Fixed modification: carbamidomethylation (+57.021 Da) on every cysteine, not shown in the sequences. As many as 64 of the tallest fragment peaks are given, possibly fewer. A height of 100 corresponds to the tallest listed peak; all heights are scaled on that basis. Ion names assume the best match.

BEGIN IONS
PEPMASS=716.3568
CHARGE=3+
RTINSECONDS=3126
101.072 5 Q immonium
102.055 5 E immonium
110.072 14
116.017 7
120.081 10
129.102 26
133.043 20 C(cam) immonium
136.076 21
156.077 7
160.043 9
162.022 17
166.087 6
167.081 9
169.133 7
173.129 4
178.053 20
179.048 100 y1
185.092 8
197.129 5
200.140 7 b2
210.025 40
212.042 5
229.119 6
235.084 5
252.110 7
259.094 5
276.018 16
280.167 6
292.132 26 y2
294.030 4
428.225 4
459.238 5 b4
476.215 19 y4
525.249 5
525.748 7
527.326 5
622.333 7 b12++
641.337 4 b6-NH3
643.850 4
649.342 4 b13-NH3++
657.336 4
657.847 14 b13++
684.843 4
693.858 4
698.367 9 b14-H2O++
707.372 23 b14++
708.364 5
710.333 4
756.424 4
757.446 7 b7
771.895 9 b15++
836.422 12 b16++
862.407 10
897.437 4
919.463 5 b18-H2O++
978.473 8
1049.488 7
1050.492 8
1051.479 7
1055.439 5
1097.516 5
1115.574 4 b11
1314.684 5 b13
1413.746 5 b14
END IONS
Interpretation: AKCVKAVTEGAQAVEEPSIC
Assignment confidence: 99%
Not ruled out: none close
Calculated monoisotopic mass: 2146.0398 Da
Precursor mass error: +4.1 ppm
Intensity explained: 44%
Cleavages seen: 11 of 19
Protein: NADH-ubiquinone oxidoreductase 75 kDa subunit, mitochondrial (NDUFS1, P28331)
Residues: 708-727
Observed mass: 2146.049 Da
Peptide ends: one end was not made by the enzyme
Stretches of unproven order: A1-K2, C3-V4, K5-V7, T8-A11, P17-S18

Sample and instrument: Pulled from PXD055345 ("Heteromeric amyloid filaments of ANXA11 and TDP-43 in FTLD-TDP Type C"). The sample derives from Homo sapiens. Recorded for this sample: material: prefrontal cortex, sarkosyl-insoluble filament extract; clinical group: FTLD-TDP type C; extract: sarkosyl-insoluble, chymotrypsin digest; fraction: 3. Cleavage enzyme: chymotrypsin. Precursors were fragmented using HCD; instrument: Q Exactive Plus.